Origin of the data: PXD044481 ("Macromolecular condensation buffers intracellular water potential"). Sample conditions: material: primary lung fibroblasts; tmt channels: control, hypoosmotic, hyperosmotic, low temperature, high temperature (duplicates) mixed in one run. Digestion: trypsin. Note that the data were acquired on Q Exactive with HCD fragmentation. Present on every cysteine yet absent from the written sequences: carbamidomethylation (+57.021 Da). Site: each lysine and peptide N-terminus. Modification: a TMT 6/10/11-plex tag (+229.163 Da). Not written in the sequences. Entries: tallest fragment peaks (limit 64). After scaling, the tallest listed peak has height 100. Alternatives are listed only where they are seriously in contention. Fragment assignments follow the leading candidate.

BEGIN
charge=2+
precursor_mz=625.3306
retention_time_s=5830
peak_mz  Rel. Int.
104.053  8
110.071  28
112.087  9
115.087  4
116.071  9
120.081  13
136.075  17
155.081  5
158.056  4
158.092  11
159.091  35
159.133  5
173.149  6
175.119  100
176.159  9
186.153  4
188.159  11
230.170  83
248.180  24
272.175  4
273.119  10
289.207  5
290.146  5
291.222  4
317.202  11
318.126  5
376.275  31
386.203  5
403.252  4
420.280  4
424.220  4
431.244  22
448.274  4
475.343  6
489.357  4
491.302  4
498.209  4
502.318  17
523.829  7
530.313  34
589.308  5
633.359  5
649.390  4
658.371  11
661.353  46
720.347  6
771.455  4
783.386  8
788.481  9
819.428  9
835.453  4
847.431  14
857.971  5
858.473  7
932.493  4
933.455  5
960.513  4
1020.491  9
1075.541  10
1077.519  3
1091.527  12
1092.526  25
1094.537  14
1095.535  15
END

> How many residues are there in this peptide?
The peptide is 8 residues long.

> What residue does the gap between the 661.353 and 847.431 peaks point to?
The spacing comes out at 186.078. That corresponds to tryptophan (W), residue mass 186.079.

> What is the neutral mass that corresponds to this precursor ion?
Applying (m/z − 1.00728) × 2 yields 1248.647 Da.

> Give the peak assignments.
175.119 y1+; 290.146 y2+; 589.308 y4+; 720.347 y5+; 933.455 y7+; 317.202 b1+; 431.244 b2+; 530.313 b3+; 661.353 b4+; 847.431 b5+; 960.513 b6+; 1075.541 b7+; 158.092 y1-NH3+; 273.119 y2-NH3+; 386.203 y3-NH3+; 289.207 a1+; 403.252 a2+; 502.318 a3+; 633.359 a4+; 318.126 MW internal; 104.053 imm(M); 112.087 imm(R-NH3); 159.091 imm(W); 230.170 cleaved tag

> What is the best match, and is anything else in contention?
SNVMWLDR [99%]

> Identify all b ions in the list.
b1, b2, b3, b4, b5, b6 and b7.